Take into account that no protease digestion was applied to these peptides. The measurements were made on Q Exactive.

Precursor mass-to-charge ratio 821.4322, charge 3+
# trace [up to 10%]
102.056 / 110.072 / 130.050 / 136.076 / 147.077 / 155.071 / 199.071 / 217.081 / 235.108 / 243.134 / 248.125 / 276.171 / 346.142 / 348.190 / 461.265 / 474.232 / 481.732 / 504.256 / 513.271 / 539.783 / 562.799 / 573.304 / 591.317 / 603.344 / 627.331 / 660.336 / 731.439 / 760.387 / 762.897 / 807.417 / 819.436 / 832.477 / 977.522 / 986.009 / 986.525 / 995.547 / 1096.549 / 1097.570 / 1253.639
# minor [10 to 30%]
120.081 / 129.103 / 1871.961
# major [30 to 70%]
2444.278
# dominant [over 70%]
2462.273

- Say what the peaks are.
  147.077 y1, 248.125 y2, 603.344 y5, 731.439 y6, 832.477 y7, 995.547 y8, 562.799 y9++, 1253.639 y10, 627.331 y10++, 762.897 y13++, 819.436 y14++, 1871.961 y16, 986.009 y17++, 217.081 b2, 591.317 b5, 513.271 b9++, 1096.549 b10, 130.050 y1-NH3, 977.522 y8-H2O, 199.071 b2-H2O, 346.142 b3-H2O, 474.232 b4-H2O, 573.304 b5-H2O, 660.336 b6-H2O, 807.417 b7-H2O, 504.256 b9-H2O++, 539.783 b10-H2O++, 102.056 a1, 2462.273 parent, 348.190 int(SFL), 120.081 imm(F), 136.076 imm(Y)

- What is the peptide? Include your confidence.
  1. ESFKVSFLSALEEYTKKLNTQ: 99%

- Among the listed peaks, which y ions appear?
  y1, y2, y5, y6, y7, y8, y9, y10, y13, y14, y16 and y17.

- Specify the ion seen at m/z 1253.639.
  Ion: y10. m/z: 1253.639. Corresponds to the last 10 residues (EEYTKKLNTQ), charge 1+.

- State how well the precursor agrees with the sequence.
  That is an error of +0.3 ppm, since the calculated m/z is 821.4320.